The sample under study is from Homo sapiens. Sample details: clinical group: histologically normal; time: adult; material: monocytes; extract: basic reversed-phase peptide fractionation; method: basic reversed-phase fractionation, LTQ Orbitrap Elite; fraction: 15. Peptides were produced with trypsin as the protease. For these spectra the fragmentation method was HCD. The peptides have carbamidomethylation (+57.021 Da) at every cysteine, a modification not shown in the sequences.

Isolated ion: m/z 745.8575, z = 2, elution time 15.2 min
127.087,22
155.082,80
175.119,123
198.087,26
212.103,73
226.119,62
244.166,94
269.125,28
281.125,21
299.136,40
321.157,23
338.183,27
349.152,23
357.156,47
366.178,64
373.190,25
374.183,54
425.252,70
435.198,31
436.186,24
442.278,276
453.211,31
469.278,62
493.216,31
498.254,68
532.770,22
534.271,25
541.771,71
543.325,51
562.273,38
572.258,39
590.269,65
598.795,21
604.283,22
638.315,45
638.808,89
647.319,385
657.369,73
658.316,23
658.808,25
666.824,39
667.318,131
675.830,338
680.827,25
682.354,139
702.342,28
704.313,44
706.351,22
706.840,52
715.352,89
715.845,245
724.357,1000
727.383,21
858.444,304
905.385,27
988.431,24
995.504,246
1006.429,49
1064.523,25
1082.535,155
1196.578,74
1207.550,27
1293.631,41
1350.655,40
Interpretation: (carb)-PGPNSHNSNTPGIR (99%)
Precursor error: -1.2 ppm; Explained intensity: 54%; Backbone bonds with an ion: 10 of 13; Source protein: Tyrosine-protein kinase HCK (HCK, P08631); Organism: Homo sapiens; Order taken from the database: N7-S8, P11-I13
Peak annotations:
internal-GP-CO: 127.087
internal-GP: 155.082
y1: 175.119
b2: 198.087
internal-PN: 212.103
internal-GPN: 269.125
internal-PNS-H2O: 281.125
internal-PNS: 299.136
y4-NH3: 425.252
y4: 442.278
y9(2+): 498.254
y10-H2O(2+): 532.770
y10(2+): 541.771
y5: 543.325
y11(2+): 598.795
y12-H2O(2+): 638.315
y12-NH3(2+): 638.808
y12(2+): 647.319
y6: 657.369
b13(2+): 658.808
y13-H2O(2+): 666.824
y13-NH3(2+): 667.318
y13(2+): 675.830
y8: 858.444
y9: 995.504
y10-H2O: 1064.523
y10: 1082.535
y11: 1196.578
y12: 1293.631
y13: 1350.655